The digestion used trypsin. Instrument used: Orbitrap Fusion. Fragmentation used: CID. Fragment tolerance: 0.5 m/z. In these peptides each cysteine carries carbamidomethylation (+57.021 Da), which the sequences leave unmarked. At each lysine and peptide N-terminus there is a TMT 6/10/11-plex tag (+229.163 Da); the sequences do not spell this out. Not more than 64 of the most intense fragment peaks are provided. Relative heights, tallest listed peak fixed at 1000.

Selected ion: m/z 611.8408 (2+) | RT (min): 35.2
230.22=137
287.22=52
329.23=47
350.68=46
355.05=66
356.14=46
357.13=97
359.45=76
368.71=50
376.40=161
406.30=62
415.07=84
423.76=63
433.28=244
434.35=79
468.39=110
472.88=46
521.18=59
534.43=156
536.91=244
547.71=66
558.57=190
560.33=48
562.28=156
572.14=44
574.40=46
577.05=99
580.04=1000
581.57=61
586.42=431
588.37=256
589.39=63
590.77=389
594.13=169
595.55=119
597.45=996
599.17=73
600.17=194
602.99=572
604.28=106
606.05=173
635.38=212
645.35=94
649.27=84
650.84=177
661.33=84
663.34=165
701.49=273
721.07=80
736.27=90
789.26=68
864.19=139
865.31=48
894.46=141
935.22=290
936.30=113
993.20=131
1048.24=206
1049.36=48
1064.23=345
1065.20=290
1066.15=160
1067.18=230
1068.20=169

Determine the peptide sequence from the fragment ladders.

A neutral mass of 1221.667 Da follows from the precursor at m/z 611.8408 with charge 2+.

b ions, from the N-terminus, starting at a proton (1.007):
b? 562.28: +561.27 = residues not identified by this step
b? 649.27: +86.99 = S
b? 736.27: +87.00 = S
b? 864.19: +127.92 = Q
b? 935.22: +71.03 = A
b? 1048.24: +113.02 = L/I
End of the b ladder to MH+ - H2O: 156.42 = R

Putting the steps together: [561.27 Da]SSQALR. This is not a full sequence. Mass does not tell L from I, so L stands for either.

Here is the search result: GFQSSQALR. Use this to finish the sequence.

Gap 561.27 -> [TMT6plex]-GFQ (561.311)
The whole peptide comes to 1221.667 Da, against 1221.667 measured.

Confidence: very high, 99%
Peak labels:
602.99	prec-H2O++
935.22	b7
1048.24	b8
562.28	b3
864.19	b6
736.27	b5
649.27	b4
661.33	y6
789.26	y7
865.31	b6 isotope
1049.36	b8 isotope